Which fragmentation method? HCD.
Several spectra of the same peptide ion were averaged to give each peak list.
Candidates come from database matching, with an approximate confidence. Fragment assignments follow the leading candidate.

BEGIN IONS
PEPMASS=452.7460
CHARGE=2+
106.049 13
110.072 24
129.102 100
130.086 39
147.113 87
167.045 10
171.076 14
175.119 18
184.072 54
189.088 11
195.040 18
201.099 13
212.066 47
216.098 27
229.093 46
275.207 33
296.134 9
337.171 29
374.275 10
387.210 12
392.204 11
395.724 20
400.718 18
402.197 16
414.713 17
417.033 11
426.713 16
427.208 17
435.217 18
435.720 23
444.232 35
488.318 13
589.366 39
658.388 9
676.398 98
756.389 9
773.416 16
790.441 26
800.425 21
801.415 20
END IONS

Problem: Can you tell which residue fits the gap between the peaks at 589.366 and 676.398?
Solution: Gap of 87.032 observed, consistent with residue mass 87.032 for serine (S).

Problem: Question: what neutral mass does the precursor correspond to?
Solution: The calculation (m/z − 1.00728) × 2 returns 903.477 Da.

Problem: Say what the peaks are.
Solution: 147.113 is y1 +K; 275.207 is y2 +K; 374.275 is y3 +V; 488.318 is y4 +N; 589.366 is y5 +T; 676.398 is y6 +S; 790.441 is y7 +N; 395.724 is y7^2+; 229.093 is b2 +NN; 129.102 is y1-H2O; 130.086 is y1-NH3; 658.388 is y6-H2O; 773.416 is y7-NH3; 387.210 is y7-NH3^2+; 212.066 is b2-NH3; 201.099 is a2; 444.232 is prec-NH3^2+; 171.076 is int. ST-H2O; 189.088 is int. ST; 216.098 is int. TN; 402.197 is int. STNV

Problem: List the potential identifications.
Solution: {"NNSTNVKK": "99%"}

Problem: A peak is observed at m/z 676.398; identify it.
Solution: m/z 676.398 is identified as y6, representing the last 6 residues (STNVKK), charge 1+.